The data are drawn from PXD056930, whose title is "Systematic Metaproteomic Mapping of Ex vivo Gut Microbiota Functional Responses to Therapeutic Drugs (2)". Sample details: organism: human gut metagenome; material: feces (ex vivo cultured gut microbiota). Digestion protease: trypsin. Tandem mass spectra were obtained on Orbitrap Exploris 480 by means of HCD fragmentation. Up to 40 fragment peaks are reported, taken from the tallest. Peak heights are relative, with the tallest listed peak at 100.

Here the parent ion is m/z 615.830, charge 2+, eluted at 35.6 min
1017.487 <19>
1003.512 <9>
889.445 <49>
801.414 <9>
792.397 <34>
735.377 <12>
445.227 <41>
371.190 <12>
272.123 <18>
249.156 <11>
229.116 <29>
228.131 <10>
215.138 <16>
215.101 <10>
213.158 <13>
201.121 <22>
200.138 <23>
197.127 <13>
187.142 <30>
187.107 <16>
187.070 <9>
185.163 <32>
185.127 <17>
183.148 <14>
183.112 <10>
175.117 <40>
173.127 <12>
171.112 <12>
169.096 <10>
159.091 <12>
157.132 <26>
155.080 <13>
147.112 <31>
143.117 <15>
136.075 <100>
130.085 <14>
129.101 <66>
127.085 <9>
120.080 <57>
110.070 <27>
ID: LDLPGGMSTIAR
Match probability: 90%
Modifications: none | Bond coverage: 5 of 11 | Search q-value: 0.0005 | Precursor neutral mass: 1229.645 Da | Residues whose order the peaks leave open: L1-D2, G6-A11
Explained peaks: {"175.117": "y1+", "201.121": "a2+", "229.116": "b2+", "445.227": "y9++", "735.377": "y7+", "792.397": "y8+", "889.445": "y9+"}